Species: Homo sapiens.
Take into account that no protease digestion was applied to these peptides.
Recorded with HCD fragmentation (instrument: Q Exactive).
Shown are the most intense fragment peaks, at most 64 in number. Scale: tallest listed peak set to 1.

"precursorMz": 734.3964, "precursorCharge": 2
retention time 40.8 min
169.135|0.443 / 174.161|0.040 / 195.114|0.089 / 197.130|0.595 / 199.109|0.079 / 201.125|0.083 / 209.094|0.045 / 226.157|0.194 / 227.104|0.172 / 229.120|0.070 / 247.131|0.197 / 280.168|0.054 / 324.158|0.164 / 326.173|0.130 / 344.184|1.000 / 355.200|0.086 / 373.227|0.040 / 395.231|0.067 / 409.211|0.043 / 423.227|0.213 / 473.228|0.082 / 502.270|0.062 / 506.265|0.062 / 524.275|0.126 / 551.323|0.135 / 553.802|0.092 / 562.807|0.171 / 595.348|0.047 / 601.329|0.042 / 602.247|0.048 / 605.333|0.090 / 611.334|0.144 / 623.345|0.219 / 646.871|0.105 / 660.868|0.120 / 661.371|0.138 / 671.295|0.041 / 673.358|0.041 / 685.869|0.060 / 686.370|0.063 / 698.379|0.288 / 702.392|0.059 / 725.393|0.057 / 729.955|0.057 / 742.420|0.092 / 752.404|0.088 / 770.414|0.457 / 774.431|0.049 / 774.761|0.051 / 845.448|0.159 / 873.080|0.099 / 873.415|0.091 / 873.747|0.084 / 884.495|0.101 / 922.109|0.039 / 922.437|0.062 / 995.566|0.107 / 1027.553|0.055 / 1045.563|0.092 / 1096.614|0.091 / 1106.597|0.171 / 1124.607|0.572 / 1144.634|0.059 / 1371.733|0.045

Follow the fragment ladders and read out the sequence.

The precursor is at m/z 734.3964, its charge is 2+, and its neutral mass is 1466.778 Da.

Reading the y ions from the C-terminus, with water plus a proton (19.018) as the start:
y2 247.131: +228.113 = possibly D + L/I, or E + V, or M + P (order not shown)
y3 344.184: +97.053 = P
y4 473.228: +129.044 = E
y5 601.329: +128.101 = K
y6 698.379: +97.050 = P
y7 845.448: +147.069 = F
y9 1045.563: +200.115 = possibly L/I + S, or T + V (order not shown)
y10 1144.634: +99.071 = V
From the final y ion to the whole peptide (MH+): 323.15 = possibly H + W (order not shown)

The b ladder begins at 1.007 (a proton) and is read from the N-terminus:
b2 195.114: +194.107 = a gap consistent with P + P
b3 324.158: +129.044 = E
b4 423.227: +99.069 = V
b5 524.275: +101.048 = T
b6 623.345: +99.070 = V
b7 770.414: +147.069 = F
b9 995.566: +225.152 = possibly K + P (order not shown)
b10 1124.607: +129.041 = E
Delta (MH+ - H2O - last b): 325.17 = residues left unassigned

Partial sequence: [gap 194.107]EVTVFPKEP[gap 228.113].

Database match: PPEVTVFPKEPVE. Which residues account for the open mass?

PP weighs 194.106, for the gap of 194.107.
VE weighs 228.111, for the gap of 228.113.
Its calculated mass is 1466.766 Da, and the precursor gives 1466.778.

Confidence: 99%
Explained peaks:
- y3, 344.184
- int(PV), 197.130
- b10, 1124.607
- b7, 770.414
- int(PV-CO), 169.135
- y6, 698.379
- b6, 623.345
- b4, 423.227
- y2, 247.131
- int(PK), 226.157
- int(PE), 227.104
- b10 2+, 562.807
- b10-H2O, 1106.597
- b3, 324.158
- y7, 845.448
- b11 2+, 611.334
- b12 2+ isotope, 661.371
- int(PKEPV), 551.323
- y3-H2O, 326.173
- b5, 524.275
- b12 2+, 660.868
- b9, 995.566
- y9, 1045.563
- a7, 742.420
- b10-H2O 2+, 553.802
- a10, 1096.614
- b6-H2O, 605.333
- b2, 195.114
- b7-H2O, 752.404
- int(PKE), 355.200
- int(VT), 201.125
- y4, 473.228
- int(PE-CO), 199.109
- y2-H2O, 229.120
- a4, 395.231
- y12 2+ isotope, 686.370
- int(FPKE), 502.270
- b5-H2O, 506.265
- y12 2+, 685.869
- y10, 1144.634
- p-H2O 2+, 725.393
- y9-H2O, 1027.553
- a6, 595.348
- int(PE-H2O), 209.094
- y5, 601.329
- int(PEVTVF), 673.358
- int(FPK), 373.227